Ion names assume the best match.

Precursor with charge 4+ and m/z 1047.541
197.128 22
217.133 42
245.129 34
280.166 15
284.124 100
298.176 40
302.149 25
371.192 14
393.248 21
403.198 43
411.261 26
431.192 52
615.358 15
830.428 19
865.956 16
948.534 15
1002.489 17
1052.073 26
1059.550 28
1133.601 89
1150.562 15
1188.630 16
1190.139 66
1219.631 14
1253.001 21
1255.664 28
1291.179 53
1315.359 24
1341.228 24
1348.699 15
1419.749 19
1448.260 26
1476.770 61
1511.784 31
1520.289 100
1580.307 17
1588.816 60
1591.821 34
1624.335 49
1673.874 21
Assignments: y6 (615.358), y9 +YAV (948.534), y12 +GDV (1219.631), y15 +PFQ (1591.821), y19++ (1052.073), y20++ +Y (1133.601), y21++ +I (1190.139), y22++ +M (1255.664), y23++ +A (1291.179), y26++ +GTV (1419.749), y27++ +G (1448.260), y28++ +G (1476.770), y29++ +S (1520.289), y30++ +H (1588.816), y30+++ (1059.550), y31++ +A (1624.335), y32++ +V (1673.874), y36+++ (1253.001), b2 +FP (245.129), b3 +G (302.149), b4 +E (431.192), y16-NH3++ (865.956), y29-NH3++ (1511.784), y30-NH3++ (1580.307), b18-H2O++ (830.428), a2 (217.133), a4 (403.198), internal-PV (197.128), internal-PVT-H2O (280.166), internal-PGE (284.124), internal-PVT (298.176), internal-PVTI (411.261)
Assignment: FPGEPVTIVAHSGGGTVAMIYLLERPFQGDVYAVNGLVGR
Probability: 90%
Modifications: none | Elemental formula: C191H296N50O54S | Share of listed intensity explained: 89% | Neutral mass: 4186.135 Da | Stretches of unproven order: F1-P2, P5-I8, G15-V17, L22-R25, P26-Q28, G29-V31, Y32-V34, N35-R40

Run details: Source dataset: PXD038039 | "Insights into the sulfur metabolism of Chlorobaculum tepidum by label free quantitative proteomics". Organism of origin: Chlorobaculum tepidum TLS. Sample details: material: whole cell lysate; time: 20 hours post incubation. The peptides come from proteins digested with trypsin. Fragmentation | HCD.